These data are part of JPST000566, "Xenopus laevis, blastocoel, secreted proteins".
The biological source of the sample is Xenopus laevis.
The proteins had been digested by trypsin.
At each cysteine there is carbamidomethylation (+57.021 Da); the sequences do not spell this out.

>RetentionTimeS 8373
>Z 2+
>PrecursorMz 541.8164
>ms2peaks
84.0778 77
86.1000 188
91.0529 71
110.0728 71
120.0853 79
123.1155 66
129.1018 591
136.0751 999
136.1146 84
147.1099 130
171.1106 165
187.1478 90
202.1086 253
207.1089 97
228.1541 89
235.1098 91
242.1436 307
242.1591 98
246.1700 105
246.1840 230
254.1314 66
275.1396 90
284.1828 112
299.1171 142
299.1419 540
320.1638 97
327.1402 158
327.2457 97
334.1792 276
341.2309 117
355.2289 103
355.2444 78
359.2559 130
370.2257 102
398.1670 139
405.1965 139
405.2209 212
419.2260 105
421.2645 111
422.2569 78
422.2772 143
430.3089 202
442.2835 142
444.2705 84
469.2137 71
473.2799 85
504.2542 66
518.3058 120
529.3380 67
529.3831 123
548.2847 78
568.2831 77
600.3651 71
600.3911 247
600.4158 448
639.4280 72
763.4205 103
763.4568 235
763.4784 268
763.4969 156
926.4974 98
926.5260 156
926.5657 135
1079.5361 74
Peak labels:
147.11: y1
246.18: y2
430.31: y4
529.38: y5
600.42: y6
763.48: y7
926.53: y8
320.16: b3
129.10: a2
334.18: int(YAV)
405.22: int(YAVA)
86.10: immonium L/I
136.08: immonium Y
Best hit: GVYYAVAIVK
Match confidence: high
Lower-ranked matches: n/a
Chemical formula: C53H83N11O13; Precursor mass error: +1.0 ppm; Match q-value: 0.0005